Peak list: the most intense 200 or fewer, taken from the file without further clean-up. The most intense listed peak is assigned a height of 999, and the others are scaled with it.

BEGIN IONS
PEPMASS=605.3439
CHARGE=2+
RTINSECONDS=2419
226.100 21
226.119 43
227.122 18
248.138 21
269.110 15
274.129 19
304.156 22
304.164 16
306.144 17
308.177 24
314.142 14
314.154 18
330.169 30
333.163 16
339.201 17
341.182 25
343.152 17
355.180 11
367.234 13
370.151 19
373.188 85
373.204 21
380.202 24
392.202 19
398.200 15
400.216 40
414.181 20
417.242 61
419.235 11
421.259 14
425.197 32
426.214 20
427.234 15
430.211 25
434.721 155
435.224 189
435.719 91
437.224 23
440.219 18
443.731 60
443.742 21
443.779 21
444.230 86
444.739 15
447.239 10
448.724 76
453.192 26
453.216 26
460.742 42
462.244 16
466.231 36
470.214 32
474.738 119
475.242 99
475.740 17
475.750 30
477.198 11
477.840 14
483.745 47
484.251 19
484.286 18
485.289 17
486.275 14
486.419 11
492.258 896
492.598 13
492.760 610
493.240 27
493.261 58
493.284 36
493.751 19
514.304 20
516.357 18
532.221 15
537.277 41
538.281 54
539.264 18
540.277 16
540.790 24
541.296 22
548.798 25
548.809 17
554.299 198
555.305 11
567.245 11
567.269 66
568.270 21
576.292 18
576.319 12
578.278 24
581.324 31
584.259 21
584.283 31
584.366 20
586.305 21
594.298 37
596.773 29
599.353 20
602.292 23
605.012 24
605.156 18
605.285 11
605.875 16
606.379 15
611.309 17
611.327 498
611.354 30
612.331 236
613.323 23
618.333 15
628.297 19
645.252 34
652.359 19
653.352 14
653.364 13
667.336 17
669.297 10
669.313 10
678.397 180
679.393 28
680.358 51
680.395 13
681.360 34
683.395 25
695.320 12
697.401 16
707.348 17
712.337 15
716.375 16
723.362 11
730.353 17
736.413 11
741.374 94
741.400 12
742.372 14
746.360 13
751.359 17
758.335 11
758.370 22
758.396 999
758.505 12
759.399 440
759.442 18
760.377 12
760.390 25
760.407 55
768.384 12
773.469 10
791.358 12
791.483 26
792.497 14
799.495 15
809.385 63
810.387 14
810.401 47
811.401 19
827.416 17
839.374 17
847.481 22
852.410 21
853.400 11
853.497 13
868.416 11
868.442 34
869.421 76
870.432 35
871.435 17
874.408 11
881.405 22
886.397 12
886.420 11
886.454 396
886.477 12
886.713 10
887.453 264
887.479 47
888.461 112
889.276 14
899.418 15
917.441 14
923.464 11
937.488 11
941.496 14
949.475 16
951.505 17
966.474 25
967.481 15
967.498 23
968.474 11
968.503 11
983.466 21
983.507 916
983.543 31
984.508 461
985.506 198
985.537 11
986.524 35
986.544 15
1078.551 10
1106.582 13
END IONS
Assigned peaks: int. PQ 226.119; y2 304.164; int. IPQ 339.201; int. PQF 373.188; y3-NH3 400.216; y3 417.242; int. PQFG 430.211; y7-H2O²⁺ 434.721; y7²⁺ 443.731; int. QFGH 470.214; y8-NH3²⁺ 483.745; y8-NH3²⁺+i 484.251; int. IPQF 486.275; y8²⁺ 492.258; y8²⁺+i 492.760; y8²⁺+2i 493.261; y4-NH3 537.277; y9²⁺ 548.798; y4 554.299; y4+i 555.305; int. PQFGH 567.269; int. PQFGH+i 568.270; y5-NH3 594.298; b5 599.353; y5 611.327; y5+i 612.331; y6-NH3 741.374; y6-NH3+i 742.372; y6 758.396; y6+i 759.399; y7-H2O 868.442; y7-NH3 869.421; y7-NH3+i 870.432; y7-NH3+2i 871.435; y7 886.454; y7+i 887.453; y7+2i 888.461; y8-NH3 966.474; y8-NH3+i 967.481; y8 983.507; y8+i 984.508; y8+2i 985.506
What it could be:
* LIPQFGHLER - 99%
Elemental formula: C56H88N16O14
Share of listed intensity explained: 66%
Bonds covered: 8 of 9
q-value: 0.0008
Neutral mass: 1208.673 Da
Order taken from the database: E9-R10

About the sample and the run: The analysed material came from Adineta vaga. Sample conditions: material: whole animal soluble protein extract. The peptides come from proteins digested with trypsin. The data come from timsTOF Pro.